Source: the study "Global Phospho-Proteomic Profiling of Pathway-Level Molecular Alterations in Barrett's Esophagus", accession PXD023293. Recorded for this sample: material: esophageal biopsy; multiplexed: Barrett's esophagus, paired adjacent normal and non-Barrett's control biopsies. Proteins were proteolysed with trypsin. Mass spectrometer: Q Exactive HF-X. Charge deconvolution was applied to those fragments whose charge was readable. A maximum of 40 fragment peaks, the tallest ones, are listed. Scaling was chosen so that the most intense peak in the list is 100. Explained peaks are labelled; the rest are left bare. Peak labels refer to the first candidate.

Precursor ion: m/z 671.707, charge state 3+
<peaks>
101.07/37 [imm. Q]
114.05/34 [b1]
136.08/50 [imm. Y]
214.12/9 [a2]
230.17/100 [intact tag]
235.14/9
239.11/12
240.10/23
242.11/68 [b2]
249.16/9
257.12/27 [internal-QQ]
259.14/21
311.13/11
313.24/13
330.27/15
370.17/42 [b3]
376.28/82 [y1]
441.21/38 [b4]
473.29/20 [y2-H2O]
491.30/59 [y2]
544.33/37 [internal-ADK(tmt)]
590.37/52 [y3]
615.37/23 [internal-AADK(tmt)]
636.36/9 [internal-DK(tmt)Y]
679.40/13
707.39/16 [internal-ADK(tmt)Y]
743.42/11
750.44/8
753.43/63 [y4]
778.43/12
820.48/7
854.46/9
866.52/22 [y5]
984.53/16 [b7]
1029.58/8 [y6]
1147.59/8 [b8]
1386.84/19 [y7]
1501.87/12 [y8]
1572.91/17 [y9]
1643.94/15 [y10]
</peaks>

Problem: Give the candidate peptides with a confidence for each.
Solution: (ac)-AQQAADK(tmt)YLYVDK(tmt)
Match probability: 99%

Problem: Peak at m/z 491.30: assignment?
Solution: Ion y2 is the peak at m/z 491.30: the last 2 residues (DK), charge 1+.